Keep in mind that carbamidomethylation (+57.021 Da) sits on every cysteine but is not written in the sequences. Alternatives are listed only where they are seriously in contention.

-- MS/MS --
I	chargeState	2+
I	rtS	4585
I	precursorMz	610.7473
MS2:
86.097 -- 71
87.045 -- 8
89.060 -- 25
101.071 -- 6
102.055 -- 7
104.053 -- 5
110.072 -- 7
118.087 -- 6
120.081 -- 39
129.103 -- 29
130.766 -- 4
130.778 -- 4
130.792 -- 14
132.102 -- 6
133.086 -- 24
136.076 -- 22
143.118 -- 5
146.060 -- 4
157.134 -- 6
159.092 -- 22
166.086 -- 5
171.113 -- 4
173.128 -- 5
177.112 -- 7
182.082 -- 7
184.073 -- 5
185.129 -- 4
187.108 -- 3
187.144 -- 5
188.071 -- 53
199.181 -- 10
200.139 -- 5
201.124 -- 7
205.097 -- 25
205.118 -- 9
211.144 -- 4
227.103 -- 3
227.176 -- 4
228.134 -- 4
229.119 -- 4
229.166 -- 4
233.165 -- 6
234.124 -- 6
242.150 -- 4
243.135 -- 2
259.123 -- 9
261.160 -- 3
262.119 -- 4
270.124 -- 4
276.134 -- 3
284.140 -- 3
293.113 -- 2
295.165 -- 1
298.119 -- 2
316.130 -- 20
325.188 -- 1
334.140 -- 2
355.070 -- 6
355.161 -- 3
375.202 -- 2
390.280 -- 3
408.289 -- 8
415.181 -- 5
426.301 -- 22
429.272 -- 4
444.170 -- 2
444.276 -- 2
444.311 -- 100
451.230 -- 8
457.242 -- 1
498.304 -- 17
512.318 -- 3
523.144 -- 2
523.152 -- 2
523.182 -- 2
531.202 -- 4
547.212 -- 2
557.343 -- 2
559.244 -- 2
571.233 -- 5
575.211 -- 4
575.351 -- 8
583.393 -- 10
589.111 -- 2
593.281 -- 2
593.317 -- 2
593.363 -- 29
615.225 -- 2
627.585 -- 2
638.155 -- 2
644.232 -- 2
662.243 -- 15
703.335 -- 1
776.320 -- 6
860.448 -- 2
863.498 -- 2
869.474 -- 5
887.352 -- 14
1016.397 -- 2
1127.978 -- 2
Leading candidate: MPWCSPQEW (prob. 90%)
Chemical formula: C55H73N13O15S2
Monoisotopic mass: 1219.4791 Da
Error: +0.8 ppm
Backbone bonds with an ion: 5 of 8
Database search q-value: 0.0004
Protein match: Gem-associated protein 4 (GEMIN4, P57678)
Measured neutral mass: 1219.480 Da
Order not shown by the fragments: M1-W3, P6-Q7
Labelled peaks: [(205.097, "y(1)"), (159.092, "imm(W)"), (316.130, "y(2)-H2O"), (662.243, "b(5)"), (887.352, "b(7)"), (102.055, "imm(E)"), (101.071, "imm(Q)"), (415.181, "b(3)"), (104.053, "imm(M)"), (575.211, "b(4)"), (334.140, "y(2)"), (644.232, "b(5)-H2O"), (1016.397, "b(8)"), (547.212, "a(4)")]

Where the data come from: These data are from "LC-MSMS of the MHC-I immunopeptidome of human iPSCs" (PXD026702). The analysed material came from Homo sapiens. The study profiles MHC class I-presented peptides of human induced pluripotent stem cells to find pluripotency-associated peptides that could serve as shared tumor-specific antigens. Three iPSC lines were analysed either untreated or after interferon gamma treatment to raise MHC-I levels, each in two technical injections. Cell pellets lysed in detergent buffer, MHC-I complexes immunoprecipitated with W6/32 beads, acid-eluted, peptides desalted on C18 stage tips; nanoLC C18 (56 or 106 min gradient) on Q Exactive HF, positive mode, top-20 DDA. Protease: none. Instrument of acquisition: Q Exactive HF.